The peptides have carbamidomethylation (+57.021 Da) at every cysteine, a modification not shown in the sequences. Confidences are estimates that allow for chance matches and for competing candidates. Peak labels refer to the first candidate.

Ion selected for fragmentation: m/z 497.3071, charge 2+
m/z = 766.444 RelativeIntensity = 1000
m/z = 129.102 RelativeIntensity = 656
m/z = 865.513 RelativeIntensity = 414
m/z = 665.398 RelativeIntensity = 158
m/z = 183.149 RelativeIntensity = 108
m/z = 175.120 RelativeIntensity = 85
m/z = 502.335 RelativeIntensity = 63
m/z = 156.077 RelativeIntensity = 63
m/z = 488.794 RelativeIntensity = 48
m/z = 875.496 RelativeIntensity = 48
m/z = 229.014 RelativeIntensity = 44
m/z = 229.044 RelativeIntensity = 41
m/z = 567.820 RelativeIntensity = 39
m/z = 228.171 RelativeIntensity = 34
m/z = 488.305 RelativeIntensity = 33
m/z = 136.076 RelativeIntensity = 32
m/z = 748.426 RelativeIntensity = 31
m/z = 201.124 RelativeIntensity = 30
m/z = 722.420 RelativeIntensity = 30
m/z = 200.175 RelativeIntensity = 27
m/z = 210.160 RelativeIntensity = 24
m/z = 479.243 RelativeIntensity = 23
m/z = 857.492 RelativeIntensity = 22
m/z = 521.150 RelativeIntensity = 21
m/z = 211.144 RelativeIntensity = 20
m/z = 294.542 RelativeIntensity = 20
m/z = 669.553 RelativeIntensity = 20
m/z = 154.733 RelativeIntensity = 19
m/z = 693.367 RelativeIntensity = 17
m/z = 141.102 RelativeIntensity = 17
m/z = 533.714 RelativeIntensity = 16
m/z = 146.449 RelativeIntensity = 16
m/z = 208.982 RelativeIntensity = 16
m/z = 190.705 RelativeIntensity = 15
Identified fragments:
ion	m/z
y1	175.120
y4	502.335
y5	665.398
y6	766.444
y7	865.513
b2	228.171
b2-H2O	210.160
b2-NH3	211.144
a2	200.175
precursor-H2O^2	488.305
precursor-NH3^2	488.794
VT internal	201.124
imm(Y)	136.076
Top candidate: KVTYTLLR (0.99)
PTMs: none; Chemical formula: C46H80N12O12; Mass error: -2.2 ppm; Explained intensity: 61%; Taxon: Homo sapiens

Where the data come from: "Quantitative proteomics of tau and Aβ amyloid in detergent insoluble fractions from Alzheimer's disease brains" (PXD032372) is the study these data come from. Sample species: Homo sapiens. Conditions of this sample: material: frontal cortex; clinical group: Alzheimer's disease. Proteins were subjected to digestion with Lys-N. Acquisition details: instrument Orbitrap Eclipse, fragmentation HCD.